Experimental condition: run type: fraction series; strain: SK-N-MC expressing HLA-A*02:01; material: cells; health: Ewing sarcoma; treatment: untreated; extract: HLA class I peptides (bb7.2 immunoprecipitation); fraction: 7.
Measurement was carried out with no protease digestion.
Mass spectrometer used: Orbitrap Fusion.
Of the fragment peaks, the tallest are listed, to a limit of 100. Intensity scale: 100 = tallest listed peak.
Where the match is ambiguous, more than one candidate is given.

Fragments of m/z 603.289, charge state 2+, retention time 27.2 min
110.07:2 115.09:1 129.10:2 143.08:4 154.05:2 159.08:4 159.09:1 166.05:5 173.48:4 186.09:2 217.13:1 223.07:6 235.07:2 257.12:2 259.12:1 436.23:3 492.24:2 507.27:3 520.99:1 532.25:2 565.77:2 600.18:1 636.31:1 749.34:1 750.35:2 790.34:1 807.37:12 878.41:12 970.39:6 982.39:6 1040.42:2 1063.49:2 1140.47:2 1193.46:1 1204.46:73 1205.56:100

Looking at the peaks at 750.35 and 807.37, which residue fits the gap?
Observed 57.02, residue mass 57.02, matched to glycine (G).

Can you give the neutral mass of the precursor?
1204.563 Da, from (m/z − 1.00728) × 2.

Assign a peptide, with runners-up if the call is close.
AAGQAGNEAGRFG
Match probability: 99%

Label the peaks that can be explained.
436.23 (y4), 507.27 (y5), 636.31 (y6), 750.35 (y7), 807.37 (y8), 878.41 (y9), 1063.49 (y11), 532.25 (y11 2+), 143.08 (b2), 492.24 (b11 2+), 565.77 (b12 2+), 790.34 (y8-NH3), 115.09 (a2), 1205.56 (precursor)

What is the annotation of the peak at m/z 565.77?
It is b12 2+ at m/z 565.77: the first 12 residues (AAGQAGNEAGRF), charge 2+.

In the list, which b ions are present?
b2, b11 and b12.